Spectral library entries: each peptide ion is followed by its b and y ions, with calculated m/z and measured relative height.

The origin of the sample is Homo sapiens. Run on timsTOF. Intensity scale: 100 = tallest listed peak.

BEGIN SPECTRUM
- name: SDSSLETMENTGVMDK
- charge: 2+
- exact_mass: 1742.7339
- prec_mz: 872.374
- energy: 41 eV
mz	norm. int.	assignment
203.066	100	b2
393.180	71	y3
490.214	99	b5
650.318	35	y6
764.361	39	y7
851.345	80	b8
980.388	12	b9
1125.491	13	y10
END SPECTRUM

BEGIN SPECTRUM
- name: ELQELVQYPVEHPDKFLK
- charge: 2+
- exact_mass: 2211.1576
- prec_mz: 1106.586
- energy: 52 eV
mz	norm. int.	assignment
260.197	57	y2
371.193	67	b3
500.235	48	b4
535.360	74	y4
613.319	41	b5
712.388	100	b6
747.440	49	y6
840.446	58	b7
1003.509	39	b8
1013.541	17	y8
1209.663	37	y10
1372.726	50	y11
1500.785	7	y12
END SPECTRUM

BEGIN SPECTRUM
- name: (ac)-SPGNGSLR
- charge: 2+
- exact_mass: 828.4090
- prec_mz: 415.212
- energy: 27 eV
mz	norm. int.	assignment
375.235	72	y3
432.257	60	y4
542.221	100	b6
546.299	49	y5
603.321	27	y6
655.305	35	b7
END SPECTRUM

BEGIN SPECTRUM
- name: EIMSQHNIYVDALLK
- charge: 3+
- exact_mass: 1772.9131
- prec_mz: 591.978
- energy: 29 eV
mz	norm. int.	assignment
444.318	54	y4
593.335	97	y10++
658.413	89	y6
700.880	100	y12++
821.477	35	y7
934.561	52	y8
END SPECTRUM

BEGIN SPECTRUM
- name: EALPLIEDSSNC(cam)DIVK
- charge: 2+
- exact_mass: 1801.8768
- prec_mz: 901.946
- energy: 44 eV
mz	norm. int.	assignment
411.224	31	b4
524.308	68	b5
637.392	78	b6
922.430	76	y8
1037.457	100	y9
1055.526	95	b10
1166.499	17	y10
1279.583	76	y11
1489.720	47	y13
END SPECTRUM

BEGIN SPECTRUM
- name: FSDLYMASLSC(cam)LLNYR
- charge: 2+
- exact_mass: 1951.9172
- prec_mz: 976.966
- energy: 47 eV
mz	norm. int.	assignment
338.182	62	y2
350.135	83	b3
452.225	53	y3
463.219	100	b4
565.309	82	y4
626.282	82	b5
678.393	64	y5
757.323	48	b6
828.360	51	b7
838.424	19	y6
925.456	46	y7
1038.540	54	y8
1125.572	18	y9
1196.609	79	y10
1275.538	37	b11
1327.650	47	y11
END SPECTRUM

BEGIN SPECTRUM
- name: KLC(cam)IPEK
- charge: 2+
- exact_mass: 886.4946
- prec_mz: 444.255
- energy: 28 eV
mz	norm. int.	assignment
373.208	83	y3
486.292	27	y4
515.301	13	b4
646.323	62	y5
741.396	39	b6
759.407	100	y6
END SPECTRUM

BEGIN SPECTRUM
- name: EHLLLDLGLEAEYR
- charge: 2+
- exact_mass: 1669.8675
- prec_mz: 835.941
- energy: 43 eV
mz	norm. int.	assignment
267.109	92	b2
380.193	51	b3
493.277	88	b4
538.262	100	y4
606.361	66	b5
667.305	48	y5
721.388	51	b6
837.410	47	y7
1004.578	51	b9
1065.521	45	y9
1178.605	69	y10
1404.773	13	y12
END SPECTRUM

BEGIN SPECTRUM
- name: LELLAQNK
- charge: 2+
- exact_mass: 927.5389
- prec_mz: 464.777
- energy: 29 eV
mz	norm. int.	assignment
243.134	70	b2
261.156	79	y2
356.218	82	b3
389.214	48	y3
460.251	27	y4
573.336	100	y5
668.398	11	b6
686.420	32	y6
782.441	54	b7
815.462	43	y7
END SPECTRUM

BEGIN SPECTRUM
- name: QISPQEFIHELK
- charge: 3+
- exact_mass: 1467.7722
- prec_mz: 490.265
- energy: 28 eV
mz	norm. int.	assignment
389.239	67	y3
526.298	100	y4
554.293	34	b5
570.806	55	y9++
639.382	42	y5
786.451	57	y6
915.493	14	y7
1043.552	30	y8
1140.605	41	y9
END SPECTRUM

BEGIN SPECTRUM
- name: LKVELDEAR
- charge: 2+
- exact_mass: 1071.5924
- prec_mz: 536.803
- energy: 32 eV
mz	norm. int.	assignment
175.119	3	y1
341.255	30	b3
375.199	33	y3
490.226	36	y4
583.381	11	b5
603.310	40	y5
698.408	20	b6
732.352	35	y6
831.421	100	y7
959.516	16	y8
END SPECTRUM

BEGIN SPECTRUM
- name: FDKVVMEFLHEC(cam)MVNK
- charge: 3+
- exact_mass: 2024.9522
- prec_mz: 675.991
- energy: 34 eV
mz	norm. int.	assignment
263.103	51	b2
391.198	58	b3
459.202	38	y7++
490.266	66	b4
491.265	63	y4
589.278	32	y9++
589.334	65	b5
623.818	40	b10++
651.295	49	y5
653.800	48	y10++
719.320	20	y11++
720.375	7	b6
768.355	46	b12++
768.854	100	y12++
780.338	46	y6
818.388	49	y13++
883.409	31	b14++
917.397	36	y7
940.431	30	b15++
996.486	24	b8
1109.570	43	b9
1246.629	46	b10
1306.592	44	y10
1437.632	16	y11
END SPECTRUM

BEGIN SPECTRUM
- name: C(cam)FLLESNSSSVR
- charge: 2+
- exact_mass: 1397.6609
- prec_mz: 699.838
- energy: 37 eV
mz	norm. int.	assignment
308.106	66	b2
361.219	57	y3
421.190	21	b3
534.274	70	b4
535.283	40	y5
649.326	54	y6
736.358	54	y7
865.401	100	y8
978.485	78	y9
1091.569	39	y10
1238.638	45	y11
END SPECTRUM